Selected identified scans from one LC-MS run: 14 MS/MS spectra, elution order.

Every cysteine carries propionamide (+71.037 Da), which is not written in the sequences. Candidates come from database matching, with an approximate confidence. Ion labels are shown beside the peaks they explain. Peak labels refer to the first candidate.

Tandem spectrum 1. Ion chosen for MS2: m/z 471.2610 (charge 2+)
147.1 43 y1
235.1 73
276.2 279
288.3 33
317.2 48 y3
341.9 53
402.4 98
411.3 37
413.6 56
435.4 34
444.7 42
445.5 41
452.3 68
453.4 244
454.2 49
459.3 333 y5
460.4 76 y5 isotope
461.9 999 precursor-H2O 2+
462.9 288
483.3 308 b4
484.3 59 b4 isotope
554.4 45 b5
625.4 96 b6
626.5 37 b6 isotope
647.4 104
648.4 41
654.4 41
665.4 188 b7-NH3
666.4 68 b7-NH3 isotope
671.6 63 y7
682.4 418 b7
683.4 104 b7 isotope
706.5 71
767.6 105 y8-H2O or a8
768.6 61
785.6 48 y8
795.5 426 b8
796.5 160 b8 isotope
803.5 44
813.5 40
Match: RNPDAAGIK
How sure: 0.99

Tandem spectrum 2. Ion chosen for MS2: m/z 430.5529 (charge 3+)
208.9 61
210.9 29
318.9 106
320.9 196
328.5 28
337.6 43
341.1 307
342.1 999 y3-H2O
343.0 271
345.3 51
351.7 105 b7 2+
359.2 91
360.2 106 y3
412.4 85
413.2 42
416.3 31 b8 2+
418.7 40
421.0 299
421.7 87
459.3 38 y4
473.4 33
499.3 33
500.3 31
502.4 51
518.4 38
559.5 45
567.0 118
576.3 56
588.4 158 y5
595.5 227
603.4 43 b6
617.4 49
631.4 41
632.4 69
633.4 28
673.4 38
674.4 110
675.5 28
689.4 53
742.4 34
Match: QTGTNTVEVANR
How sure: 0.90

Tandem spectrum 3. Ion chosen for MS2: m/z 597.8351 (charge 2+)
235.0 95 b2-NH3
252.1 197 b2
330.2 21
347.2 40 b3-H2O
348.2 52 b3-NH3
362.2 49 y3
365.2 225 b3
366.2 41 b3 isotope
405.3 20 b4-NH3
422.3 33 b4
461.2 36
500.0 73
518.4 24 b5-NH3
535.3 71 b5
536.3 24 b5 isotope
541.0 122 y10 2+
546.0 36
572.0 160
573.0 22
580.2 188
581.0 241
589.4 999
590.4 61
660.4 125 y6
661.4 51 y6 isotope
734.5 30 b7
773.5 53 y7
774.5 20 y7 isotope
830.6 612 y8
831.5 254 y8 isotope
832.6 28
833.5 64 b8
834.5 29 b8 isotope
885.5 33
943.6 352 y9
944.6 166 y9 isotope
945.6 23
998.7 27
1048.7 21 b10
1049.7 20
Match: NHIGIAQVSQK
How sure: 0.99

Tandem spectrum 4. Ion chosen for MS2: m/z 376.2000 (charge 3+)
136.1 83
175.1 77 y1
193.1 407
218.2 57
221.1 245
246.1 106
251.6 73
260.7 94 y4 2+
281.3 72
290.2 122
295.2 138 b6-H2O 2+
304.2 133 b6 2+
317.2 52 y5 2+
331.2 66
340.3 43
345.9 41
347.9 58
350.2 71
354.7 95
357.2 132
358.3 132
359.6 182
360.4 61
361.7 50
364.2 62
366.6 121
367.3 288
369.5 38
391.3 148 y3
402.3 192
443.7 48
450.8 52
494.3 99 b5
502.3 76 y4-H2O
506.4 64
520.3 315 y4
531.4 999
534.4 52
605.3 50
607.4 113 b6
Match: VHGVTIEDTR
How sure: 0.98

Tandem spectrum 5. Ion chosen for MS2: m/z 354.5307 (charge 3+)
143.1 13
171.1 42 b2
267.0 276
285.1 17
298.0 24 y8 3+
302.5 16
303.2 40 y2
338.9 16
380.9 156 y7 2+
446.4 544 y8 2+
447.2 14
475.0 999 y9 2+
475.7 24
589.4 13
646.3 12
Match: LGMGVSVDKR
How sure: 0.90

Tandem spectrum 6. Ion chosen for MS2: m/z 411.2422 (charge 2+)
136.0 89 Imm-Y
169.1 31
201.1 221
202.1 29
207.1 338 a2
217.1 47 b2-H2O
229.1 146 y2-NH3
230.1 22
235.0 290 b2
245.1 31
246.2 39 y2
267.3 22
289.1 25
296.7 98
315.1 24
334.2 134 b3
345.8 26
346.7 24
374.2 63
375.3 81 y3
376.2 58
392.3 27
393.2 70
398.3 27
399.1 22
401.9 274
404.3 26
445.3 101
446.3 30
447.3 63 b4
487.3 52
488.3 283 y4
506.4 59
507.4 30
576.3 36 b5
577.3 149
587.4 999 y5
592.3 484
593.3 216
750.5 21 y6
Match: AYVLEVK
How sure: 0.99

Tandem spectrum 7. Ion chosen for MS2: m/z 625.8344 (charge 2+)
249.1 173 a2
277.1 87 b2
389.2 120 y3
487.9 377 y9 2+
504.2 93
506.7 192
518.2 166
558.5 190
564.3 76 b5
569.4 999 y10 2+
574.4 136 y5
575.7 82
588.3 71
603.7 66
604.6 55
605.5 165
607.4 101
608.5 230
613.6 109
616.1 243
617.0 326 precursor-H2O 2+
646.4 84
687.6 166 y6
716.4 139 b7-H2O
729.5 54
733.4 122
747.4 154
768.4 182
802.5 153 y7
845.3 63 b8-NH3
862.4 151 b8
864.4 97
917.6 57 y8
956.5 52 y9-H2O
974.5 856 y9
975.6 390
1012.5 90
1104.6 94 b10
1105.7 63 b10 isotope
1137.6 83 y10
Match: IYGDDLGKIEK
How sure: 0.99

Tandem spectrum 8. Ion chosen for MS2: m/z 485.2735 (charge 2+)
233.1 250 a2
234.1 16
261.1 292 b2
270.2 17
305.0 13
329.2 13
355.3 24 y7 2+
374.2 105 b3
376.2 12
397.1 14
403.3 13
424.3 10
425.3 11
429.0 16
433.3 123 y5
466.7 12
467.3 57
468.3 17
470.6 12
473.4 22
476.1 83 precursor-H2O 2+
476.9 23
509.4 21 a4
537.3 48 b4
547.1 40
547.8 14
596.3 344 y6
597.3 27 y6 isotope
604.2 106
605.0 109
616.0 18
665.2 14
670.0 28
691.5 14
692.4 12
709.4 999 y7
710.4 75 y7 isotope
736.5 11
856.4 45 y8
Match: LFLYGAASK
How sure: 0.99

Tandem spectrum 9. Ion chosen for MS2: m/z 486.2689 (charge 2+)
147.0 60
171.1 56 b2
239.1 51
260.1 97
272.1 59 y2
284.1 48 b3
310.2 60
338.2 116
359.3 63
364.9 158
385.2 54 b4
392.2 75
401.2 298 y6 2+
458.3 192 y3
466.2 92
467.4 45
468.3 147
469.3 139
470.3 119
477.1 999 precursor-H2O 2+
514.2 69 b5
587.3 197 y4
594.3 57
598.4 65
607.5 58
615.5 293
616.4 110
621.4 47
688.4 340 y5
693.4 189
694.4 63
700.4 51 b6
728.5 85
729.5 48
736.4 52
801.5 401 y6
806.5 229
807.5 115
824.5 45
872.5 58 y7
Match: VALTEWPR
How sure: 0.99

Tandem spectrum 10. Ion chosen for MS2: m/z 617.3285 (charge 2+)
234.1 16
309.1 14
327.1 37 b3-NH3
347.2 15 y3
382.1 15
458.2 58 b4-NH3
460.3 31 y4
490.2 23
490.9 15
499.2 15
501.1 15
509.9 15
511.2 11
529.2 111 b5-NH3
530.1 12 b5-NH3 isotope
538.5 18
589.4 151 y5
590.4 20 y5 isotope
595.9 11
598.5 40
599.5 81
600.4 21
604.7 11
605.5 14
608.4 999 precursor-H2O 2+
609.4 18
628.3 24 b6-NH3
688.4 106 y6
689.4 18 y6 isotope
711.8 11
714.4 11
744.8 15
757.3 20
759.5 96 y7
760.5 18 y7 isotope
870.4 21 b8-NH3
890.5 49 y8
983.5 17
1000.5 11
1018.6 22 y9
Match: QSQMAVELLSK
How sure: 0.99

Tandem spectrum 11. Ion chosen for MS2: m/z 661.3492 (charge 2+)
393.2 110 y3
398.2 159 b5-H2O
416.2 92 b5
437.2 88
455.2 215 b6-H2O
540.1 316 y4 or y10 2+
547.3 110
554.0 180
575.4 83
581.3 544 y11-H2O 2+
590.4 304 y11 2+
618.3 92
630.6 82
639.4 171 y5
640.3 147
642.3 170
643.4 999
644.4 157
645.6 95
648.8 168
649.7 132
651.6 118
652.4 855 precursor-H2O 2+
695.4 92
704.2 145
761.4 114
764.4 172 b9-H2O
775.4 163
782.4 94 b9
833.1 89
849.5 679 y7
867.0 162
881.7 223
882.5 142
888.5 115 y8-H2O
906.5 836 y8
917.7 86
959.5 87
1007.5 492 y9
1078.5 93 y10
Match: AATATGPIVFSMR
How sure: 0.99

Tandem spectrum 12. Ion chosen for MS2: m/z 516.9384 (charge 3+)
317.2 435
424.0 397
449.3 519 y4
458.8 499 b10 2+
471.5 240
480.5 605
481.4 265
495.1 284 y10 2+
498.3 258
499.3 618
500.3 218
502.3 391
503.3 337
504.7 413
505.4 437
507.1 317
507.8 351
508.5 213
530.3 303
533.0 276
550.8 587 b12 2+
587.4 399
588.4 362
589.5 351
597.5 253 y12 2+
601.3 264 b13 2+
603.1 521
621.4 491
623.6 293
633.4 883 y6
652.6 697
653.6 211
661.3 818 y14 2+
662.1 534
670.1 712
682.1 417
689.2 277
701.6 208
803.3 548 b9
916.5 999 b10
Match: NLGAFGDAGLIATNSK
How sure: 0.90

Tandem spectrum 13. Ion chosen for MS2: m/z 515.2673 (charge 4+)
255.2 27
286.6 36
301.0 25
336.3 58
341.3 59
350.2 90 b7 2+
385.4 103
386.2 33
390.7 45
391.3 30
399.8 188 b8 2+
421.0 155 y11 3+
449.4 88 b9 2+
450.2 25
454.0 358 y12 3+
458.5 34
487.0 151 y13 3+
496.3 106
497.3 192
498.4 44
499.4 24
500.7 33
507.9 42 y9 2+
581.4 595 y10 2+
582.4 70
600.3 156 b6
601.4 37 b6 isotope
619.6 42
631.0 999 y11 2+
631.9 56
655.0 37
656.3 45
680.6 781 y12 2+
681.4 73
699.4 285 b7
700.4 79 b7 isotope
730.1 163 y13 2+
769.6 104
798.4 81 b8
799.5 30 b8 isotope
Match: SDKTPAVVVFDHAAMWGVK
How sure: 0.90

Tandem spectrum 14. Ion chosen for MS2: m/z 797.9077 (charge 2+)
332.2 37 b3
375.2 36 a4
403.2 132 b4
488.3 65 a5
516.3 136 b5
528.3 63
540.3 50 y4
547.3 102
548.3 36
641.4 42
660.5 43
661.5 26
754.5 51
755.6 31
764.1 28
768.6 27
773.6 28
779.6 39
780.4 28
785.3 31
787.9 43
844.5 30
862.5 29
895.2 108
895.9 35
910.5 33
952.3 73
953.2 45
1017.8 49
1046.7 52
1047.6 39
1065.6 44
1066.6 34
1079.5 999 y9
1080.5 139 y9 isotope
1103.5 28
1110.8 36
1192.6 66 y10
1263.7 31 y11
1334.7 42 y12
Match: FIAAIPDVEVSYDR
How sure: 0.90

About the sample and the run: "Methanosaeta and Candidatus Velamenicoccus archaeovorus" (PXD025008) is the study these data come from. Metaproteomics of a methanogenic limonene-degrading enrichment culture containing Methanosaeta and the Omnitrophica (OP3) epibiont Candidatus Velamenicoccus archaeovorus, to study its predatory metabolism. Two replicate cultures were split by differential centrifugation into three cell fractions (10kS cells, 100S aggregates, 100S cells), each separated by SDS-PAGE into 10 gel slices. The sample: run type: fraction series; organism: Methanosaeta and Candidatus Velamenicoccus archaeovorus (enrichment culture); material: cells; medium: methanogenic medium with limonene as carbon source; extract: 10 000 S pellet (10kS cells); fraction: gel slice 02. Proteins were digested with trypsin. Fragment spectra were generated by CID and measured on LTQ Orbitrap Velos. Fragment tolerance: 0.5 m/z.